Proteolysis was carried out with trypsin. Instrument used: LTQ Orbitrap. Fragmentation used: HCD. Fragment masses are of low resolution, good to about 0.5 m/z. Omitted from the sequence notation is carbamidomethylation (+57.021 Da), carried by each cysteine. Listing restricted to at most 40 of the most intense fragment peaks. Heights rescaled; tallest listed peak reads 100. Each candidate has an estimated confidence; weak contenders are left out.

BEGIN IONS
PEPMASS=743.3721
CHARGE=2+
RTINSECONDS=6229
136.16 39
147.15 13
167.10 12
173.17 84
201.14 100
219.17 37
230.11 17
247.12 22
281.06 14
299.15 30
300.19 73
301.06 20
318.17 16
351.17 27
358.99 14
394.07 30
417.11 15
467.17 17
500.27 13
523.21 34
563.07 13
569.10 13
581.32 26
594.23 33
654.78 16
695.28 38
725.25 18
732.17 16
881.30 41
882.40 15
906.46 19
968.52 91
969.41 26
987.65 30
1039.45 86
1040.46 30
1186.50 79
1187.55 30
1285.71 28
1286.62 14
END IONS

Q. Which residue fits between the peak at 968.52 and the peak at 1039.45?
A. The separation is 70.93, consistent with alanine (A) at residue mass 71.04.

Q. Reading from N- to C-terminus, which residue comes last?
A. Lysine, K.

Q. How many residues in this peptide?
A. 14 residues in total.

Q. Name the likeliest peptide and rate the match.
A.
* SIVFASWTAGDFGK | 99%

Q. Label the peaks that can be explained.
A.
| m/z | ion |
|---|---|
| 147.15 | y(1) |
| 173.17 | a(2) |
| 201.14 | b(2) |
| 300.19 | b(3) |
| 351.17 | y(3) |
| 500.27 | b(5)-18 |
| 523.21 | y(5) |
| 594.23 | y(6) |
| 695.28 | y(7) |
| 881.30 | y(8) |
| 882.40 | y(8)+i |
| 968.52 | y(9) |
| 969.41 | y(9)+i |
| 1039.45 | y(10) |
| 1040.46 | y(10)+i |
| 1186.50 | y(11) |
| 1187.55 | y(11)+i |
| 1285.71 | y(12) |
| 1286.62 | y(12)+i |

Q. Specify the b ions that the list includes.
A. b2 and b3.

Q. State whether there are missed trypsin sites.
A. Missed cleavages: none.

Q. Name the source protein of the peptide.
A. Transferrin receptor protein 1 (tfr1b, A0AB32TIL0), residues 452 to 465.

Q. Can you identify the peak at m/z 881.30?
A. The identity of the m/z 881.30 peak is y(8): the last 8 residues (WTAGDFGK), charge 1+.